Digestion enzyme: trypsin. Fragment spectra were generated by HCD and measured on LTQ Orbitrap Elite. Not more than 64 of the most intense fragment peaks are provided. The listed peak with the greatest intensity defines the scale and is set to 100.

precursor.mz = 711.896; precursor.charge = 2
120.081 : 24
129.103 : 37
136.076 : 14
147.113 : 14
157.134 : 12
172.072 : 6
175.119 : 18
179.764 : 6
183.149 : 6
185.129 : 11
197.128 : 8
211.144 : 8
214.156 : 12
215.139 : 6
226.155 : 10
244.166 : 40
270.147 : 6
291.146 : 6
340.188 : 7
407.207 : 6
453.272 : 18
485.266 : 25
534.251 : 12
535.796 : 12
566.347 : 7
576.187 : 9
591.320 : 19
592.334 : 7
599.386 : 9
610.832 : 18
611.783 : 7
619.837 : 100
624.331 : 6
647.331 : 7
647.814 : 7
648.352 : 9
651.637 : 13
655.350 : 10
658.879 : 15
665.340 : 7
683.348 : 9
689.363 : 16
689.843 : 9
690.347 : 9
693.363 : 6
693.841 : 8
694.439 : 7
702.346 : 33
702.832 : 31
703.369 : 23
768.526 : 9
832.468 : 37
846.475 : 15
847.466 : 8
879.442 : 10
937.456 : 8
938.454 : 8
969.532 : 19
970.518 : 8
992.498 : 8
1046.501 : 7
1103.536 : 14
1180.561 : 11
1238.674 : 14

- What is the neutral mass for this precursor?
  It is 1421.777 Da, since (m/z − 1.00728) × 2 gives that value.

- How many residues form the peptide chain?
  The peptide has 14 residues.

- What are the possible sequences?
  LAPATHGALPAFTR
Estimated probability: 99%

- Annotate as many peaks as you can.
  120.081 imm. F, 157.134 a2, 175.119 y1, 185.129 b2, 270.147 internal PAT, 407.207 internal PATH, 485.266 y9^2+, 535.796 y10^2+, 591.320 b6, 610.832 y12-H2O^2+, 619.837 y12^2+, 648.352 b7, 655.350 y13^2+, 703.369 p-NH3^2+, 832.468 b9, 969.532 y9, 1238.674 y12

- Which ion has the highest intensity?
  At m/z 619.837 the ion is y12^2+, which denotes the last 12 residues (PATHGALPAFTR), charge 2+.